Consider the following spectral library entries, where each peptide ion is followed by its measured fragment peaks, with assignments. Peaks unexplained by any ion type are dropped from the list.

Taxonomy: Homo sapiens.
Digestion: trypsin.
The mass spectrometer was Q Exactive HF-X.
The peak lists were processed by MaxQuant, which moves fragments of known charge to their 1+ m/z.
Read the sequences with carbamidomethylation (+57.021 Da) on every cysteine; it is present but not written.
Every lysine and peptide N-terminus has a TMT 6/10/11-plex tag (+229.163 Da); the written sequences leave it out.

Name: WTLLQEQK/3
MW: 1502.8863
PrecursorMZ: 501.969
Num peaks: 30
101.071 24 imm Q
102.055 7 imm E
230.114 3 int. QE-CO
230.171 55 intact tag
240.098 8 int. QE-H2O
242.150 5 int. LQ
244.158 6 y2-NH3^2+
258.109 5 int. QE
359.248 2 y1-NH3
376.276 67 y1
388.255 8 a1
416.250 30 b1
486.325 4 y2-H2O
487.309 28 y2-NH3
489.303 8 a2
499.288 19 b2-H2O
504.335 41 y2
517.298 100 b2
602.388 22 a3
612.372 15 b3-H2O
615.367 10 y3-H2O
630.383 93 b3
633.378 31 y3
715.472 6 a4
743.426 9 y4-H2O
743.467 26 b4
744.411 16 y4-NH3
761.438 7 y4
843.531 1 a5
871.526 4 b5
Posterior probability: 99%

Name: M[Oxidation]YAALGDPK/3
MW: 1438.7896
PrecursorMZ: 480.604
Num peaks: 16
104.053 6 imm M
136.076 23 imm Y
230.171 86 intact tag
237.169 38 y2^2+
376.277 76 y1
377.206 18 b1
473.330 100 y2
476.273 13 b2-CH4SO
512.275 11 a2
540.270 25 b2
547.309 26 b3-CH4SO
611.308 28 b3
618.346 25 b4-CH4SO
645.378 5 y4
682.345 37 b4
900.544 6 y7
Posterior probability: 99%

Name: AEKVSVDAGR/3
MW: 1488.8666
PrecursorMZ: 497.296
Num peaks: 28
102.055 5 imm E
112.087 12 imm R-NH3
158.093 22 y1-NH3
175.119 42 y1
215.114 10 y2-NH3
230.171 82 intact tag
273.213 5 a1
286.152 6 y3-NH3
301.208 7 b1
303.178 100 y3
402.256 4 a2
418.205 5 y4
430.251 9 b2
703.374 6 y7
759.513 6 a3
787.509 10 b3
858.582 9 a4
886.578 10 b4
945.615 4 a5
955.598 5 b5-H2O
973.609 23 b5
1044.682 6 a6
1060.632 5 y8
1072.683 10 b6
1187.705 77 b7
1189.677 4 y9
1258.748 8 b8
1489.876 90 precursor
Posterior probability: 99%